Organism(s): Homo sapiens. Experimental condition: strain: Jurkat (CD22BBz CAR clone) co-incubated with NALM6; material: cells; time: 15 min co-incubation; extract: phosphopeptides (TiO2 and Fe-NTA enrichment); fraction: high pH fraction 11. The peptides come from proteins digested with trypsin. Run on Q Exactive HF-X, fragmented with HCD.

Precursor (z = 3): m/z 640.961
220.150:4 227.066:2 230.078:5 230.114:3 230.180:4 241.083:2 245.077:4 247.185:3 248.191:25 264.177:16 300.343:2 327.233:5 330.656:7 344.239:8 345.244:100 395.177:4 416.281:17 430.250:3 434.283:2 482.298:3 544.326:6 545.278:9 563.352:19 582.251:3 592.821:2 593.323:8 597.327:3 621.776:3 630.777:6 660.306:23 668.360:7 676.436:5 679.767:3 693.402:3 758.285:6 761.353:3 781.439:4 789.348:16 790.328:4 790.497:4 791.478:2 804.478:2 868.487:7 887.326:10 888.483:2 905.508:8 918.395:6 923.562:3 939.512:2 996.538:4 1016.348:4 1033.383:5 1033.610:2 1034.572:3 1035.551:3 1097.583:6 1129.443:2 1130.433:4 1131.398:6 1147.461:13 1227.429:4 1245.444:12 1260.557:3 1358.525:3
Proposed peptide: R(+6.02)TPS(+79.97)DDEEDNLFAPPK(+4.03) (0.85); alternatively R(+6.02)T(+79.97)PSDDEEDNLFAPPK(+4.03) (0.15)
The fragments leave the site open.
Elemental formula: C72[13C]6H116[2H]4N21O33P | Explained intensity: 73% | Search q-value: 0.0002 | Measured neutral mass: 1919.861 Da | Residues whose order the peaks leave open: R1-T2, P3-D6, P15-K16
Labelled peaks (first sequence):
220.150 4 none
227.066 2 internal-DE-18
230.078 5 internal-DN
230.114 3 none
230.180 4 y2-18
241.083 2 none
245.077 4 internal-DE
247.185 3 none
248.191 25 y2
264.177 16 b2
300.343 2 none
327.233 5 y3-18
330.656 7 b6-98^2
344.239 8 none
345.244 100 y3
395.177 4 b7-98^2
416.281 17 y4
430.250 3 b4-98
434.283 2 none
482.298 3 none
544.326 6 none
545.278 9 b5-98
563.352 19 y5
582.251 3 none
592.821 2 none
593.323 8 none
597.327 3 none
621.776 3 none
630.777 6 b11-98^2
660.306 23 b6-98
668.360 7 none
676.436 5 y6
679.767 3 b11^2
693.402 3 none
758.285 6 b6
761.353 3 none
781.439 4 none
789.348 16 b7-98
790.328 4 none
790.497 4 none
791.478 2 none
804.478 2 none
868.487 7 none
887.326 10 b7
888.483 2 y8-17
905.508 8 y8
918.395 6 b8-98
923.562 3 none
939.512 2 none
996.538 4 none
1016.348 4 none
1033.383 5 none
1033.610 2 none
1034.572 3 none
1035.551 3 none
1097.583 6 none
1129.443 2 none
1130.433 4 none
1131.398 6 b9
1147.461 13 b10-98
1227.429 4 b10-18
1245.444 12 b10
1260.557 3 b11-98
1358.525 3 b11